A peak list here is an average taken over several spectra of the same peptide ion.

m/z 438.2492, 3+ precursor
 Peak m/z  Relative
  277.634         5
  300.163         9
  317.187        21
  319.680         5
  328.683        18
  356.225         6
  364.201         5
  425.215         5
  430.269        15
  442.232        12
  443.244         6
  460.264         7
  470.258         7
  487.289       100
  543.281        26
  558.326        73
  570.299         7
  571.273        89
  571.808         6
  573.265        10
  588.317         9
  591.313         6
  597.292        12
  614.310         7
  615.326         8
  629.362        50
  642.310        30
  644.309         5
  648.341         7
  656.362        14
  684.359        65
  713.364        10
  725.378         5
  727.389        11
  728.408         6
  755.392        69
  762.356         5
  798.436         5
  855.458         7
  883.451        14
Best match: GLRDEIAAGIAAR 99%
Explained intensity: 76%
Backbone bonds with an ion: 8 of 12
Peak labels: 300.163 y3-NH3 | 317.187 y3 | 430.269 y4 | 442.232 b4 | 470.258 y5-NH3 | 487.289 y5 | 543.281 a5 | 558.326 y6 | 571.273 b5 | 571.808 y11^2 | 629.362 y7 | 656.362 a6 | 684.359 b6 | 727.389 a7 | 755.392 b7 | 855.458 a9 | 883.451 b9

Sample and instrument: Sample origin: Zea mays. The method of fragmentation was CID.